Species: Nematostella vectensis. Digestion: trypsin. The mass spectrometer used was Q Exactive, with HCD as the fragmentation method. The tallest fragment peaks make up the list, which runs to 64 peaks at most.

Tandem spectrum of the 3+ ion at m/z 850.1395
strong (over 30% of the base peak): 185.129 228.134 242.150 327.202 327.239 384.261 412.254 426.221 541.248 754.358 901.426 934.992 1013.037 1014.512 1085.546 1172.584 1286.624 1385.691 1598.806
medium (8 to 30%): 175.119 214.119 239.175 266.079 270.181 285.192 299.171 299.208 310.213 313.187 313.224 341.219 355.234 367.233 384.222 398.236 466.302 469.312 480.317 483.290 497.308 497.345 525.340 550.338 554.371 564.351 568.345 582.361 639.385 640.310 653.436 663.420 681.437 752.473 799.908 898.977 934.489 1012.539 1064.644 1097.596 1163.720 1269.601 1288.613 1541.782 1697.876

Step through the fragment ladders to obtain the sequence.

The precursor at m/z 850.1395, charge 3+, has a neutral mass of 2547.397 Da.

Starting from water plus a proton (19.018), the y series reads from the C-terminus:
y1 175.119: +156.101 = R
y? 426.221: +251.102 = possibly H + N
y? 541.248: +115.027 = D
y? 640.310: +99.062 = V
y? 754.358: +114.048 = N
y? 901.426: +147.068 = F
y? 1014.512: +113.086 = L/I
y? 1085.546: +71.034 = A
y? 1172.584: +87.038 = S
y? 1286.624: +114.040 = N
y? 1385.691: +99.067 = V
y? 1541.782: +156.091 = possibly R, or G + V
y? 1598.806: +57.024 = G
y? 1697.876: +99.070 = V
From the last y ion to the intact peptide (MH+): 850.53 = residues left unassigned

b ladder as read from the N-terminus, with a proton (1.007) as the base:
b2 185.129: +184.122 = possibly A + L/I
b3 242.150: +57.021 = G
b4 355.234: +113.084 = L/I
b5 412.254: +57.020 = G
b6 525.340: +113.086 = L/I
b7 582.361: +57.021 = G
b8 681.437: +99.076 = V
b9 752.473: +71.036 = A
b? 1064.644: +312.171 = residues left unassigned
b? 1163.720: +99.076 = V

Given the precursor mass, the b ion at 752.473 and the y ion at 1697.876 break bonds that are 99.06 apart: V
Given the precursor mass, the b ion at 1064.644 and the y ion at 1541.782 break bonds that are 57.01 apart: G

These singly charged ions give only part of the sequence: [184.122 Da]GLGLGVAVVGGVVNSALFNVD[251.102 Da]R. L = Leu or Ile.

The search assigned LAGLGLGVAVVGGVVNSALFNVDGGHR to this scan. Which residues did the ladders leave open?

184.122 = LA (calculated 184.121)
251.102 = GGH (calculated 251.102)
Calculated mass 2547.392 Da; observed 2547.397 Da.

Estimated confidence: very strong, 99%
Annotated peaks: y1 +R = 175.12 | y4 +GGH = 426.22 | y5 +D = 541.25 | y6 +V = 640.31 | y7 +N = 754.36 | y8 +F = 901.43 | y9 +L = 1014.51 | y10 +A = 1085.55 | y11 +S = 1172.58 | y12 +N = 1286.62 | y13 +V = 1385.69 | y15 +GV = 1541.78 | y16 +G = 1598.81 | y16²⁺ = 799.91 | y17 +V = 1697.88 | y18²⁺ +V = 898.98 | y19²⁺ +A = 934.49 | y21²⁺ +GV = 1012.54 | y23²⁺ +GL = 1097.60 | b2 +LA = 185.13 | b3 +G = 242.15 | b4 +L = 355.23 | b5 +G = 412.25 | b6 +L = 525.34 | b7 +G = 582.36 | b8 +V = 681.44 | b9 +A = 752.47 | b13 = 1064.64 | b14 +V = 1163.72 | y12-NH3 = 1269.60 | b7-H2O = 564.35 | b8-H2O = 663.42 | a4 = 327.24 | a5 = 384.26 | a6 = 497.35 | a8 = 653.44 | VN internal = 214.12 | GLG internal = 228.13 | LGV internal = 270.18 | AGLG internal = 299.17 | VVN internal = 313.19 | GLGV internal = 327.20 | GLGL internal = 341.22 | y19²⁺ M+1 = 934.99 | y21²⁺ M+1 = 1013.04